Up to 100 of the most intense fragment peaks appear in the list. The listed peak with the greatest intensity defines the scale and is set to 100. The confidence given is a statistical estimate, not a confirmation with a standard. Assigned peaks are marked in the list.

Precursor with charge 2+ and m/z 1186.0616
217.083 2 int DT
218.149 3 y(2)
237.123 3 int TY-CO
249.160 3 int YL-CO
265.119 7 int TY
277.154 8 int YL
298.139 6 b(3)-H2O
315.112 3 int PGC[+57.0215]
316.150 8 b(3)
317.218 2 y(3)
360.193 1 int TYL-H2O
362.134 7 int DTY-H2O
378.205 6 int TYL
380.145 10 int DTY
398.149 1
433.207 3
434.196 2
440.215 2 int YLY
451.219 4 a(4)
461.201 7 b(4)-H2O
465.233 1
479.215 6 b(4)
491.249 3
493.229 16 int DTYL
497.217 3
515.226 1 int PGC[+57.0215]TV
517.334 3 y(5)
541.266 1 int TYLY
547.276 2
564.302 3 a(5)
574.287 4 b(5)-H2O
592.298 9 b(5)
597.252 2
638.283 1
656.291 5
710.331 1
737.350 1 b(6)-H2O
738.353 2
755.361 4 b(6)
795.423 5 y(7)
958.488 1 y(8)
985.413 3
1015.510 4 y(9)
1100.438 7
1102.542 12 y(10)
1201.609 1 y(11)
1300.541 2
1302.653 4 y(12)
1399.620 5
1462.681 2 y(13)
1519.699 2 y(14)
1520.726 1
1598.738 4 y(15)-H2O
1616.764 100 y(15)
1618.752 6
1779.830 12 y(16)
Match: VDTYLYPGC[+57.0215]TVSGYYDSLVAK, secure
Chemical formula: C108H159N23O35S
Calculated mass: 2370.1090 Da
Precursor mass error: -0.1 ppm
Share of listed intensity explained: 85%
Cleavages seen: 15 of 20
From protein: Acetyl-CoA/propionyl-CoA carboxylase, biotin carboxylation subunit (accC, A0A060HJZ9)
Organism: Nitrososphaera viennensis
Measured neutral mass: 2370.109 Da
Order not fixed by the main ion series: V1-T3, Y15-D16, S17-L18, A20-K21

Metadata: The specimen is from Nitrososphaera viennensis EN76. Sample details: strain: EN76; material: cells; treatment: copper limitation (TETA chelator); time: 13 days; extract: TRIzol protein extract. Peptides were generated by digestion with trypsin. Mass spectrometer used: Q Exactive Plus. Fragments with a clear isotope pattern were recalculated as singly charged ions.